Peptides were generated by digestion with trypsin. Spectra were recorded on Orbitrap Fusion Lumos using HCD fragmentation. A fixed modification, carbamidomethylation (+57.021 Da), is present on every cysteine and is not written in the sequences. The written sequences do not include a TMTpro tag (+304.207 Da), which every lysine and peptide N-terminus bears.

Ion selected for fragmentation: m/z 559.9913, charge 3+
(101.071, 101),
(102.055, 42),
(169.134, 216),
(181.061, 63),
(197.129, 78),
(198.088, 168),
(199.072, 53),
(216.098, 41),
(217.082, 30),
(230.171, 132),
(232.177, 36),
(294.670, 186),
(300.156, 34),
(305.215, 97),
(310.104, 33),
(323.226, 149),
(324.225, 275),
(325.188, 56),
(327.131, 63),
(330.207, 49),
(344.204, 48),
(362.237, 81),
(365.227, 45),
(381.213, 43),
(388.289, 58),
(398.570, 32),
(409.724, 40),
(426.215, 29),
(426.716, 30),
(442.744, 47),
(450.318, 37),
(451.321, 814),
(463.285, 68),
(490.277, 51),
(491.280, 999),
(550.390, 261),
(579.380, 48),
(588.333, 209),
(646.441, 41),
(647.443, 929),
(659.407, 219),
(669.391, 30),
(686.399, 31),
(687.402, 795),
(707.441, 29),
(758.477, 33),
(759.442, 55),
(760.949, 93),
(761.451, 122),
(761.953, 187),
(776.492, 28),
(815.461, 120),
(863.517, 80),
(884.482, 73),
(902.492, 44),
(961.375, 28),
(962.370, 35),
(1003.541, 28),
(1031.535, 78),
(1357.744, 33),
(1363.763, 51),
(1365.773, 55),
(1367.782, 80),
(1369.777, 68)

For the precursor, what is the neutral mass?
Evaluating 3 × (m/z − 1.00728) gives 1676.952 Da.

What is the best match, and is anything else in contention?
GEPVQSEPVK
Confidence in the match: fairly high

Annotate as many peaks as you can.
ion	m/z
Q immonium	101.07
E immonium	102.06
int PV-CO	169.13
int PV	197.13
int QS-H2O	198.09
int SE-H2O	199.07
int QS	216.10
int SE	217.08
tag ion	305.22
y3++	324.23
int PVQ	325.19
b1	362.24
y1	451.32
a2	463.29
b2	491.28
y2	550.39
b3	588.33
y3	647.44
a4	659.41
b4-H2O	669.39
b4	687.40
y4-H2O	758.48
y4	776.49
b5	815.46
y5	863.52
b6-H2O	884.48
b6	902.49
a7	1003.54
b7	1031.54

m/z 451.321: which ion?
The ion y1 accounts for m/z 451.321: the last residue (K), charge 1+.

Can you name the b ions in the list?
b1, b2, b3, b4, b5, b6 and b7.

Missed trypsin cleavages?
Missed sites: 0.

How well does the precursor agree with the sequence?
Referenced to the computed m/z of 559.9938, the error is -4.4 ppm.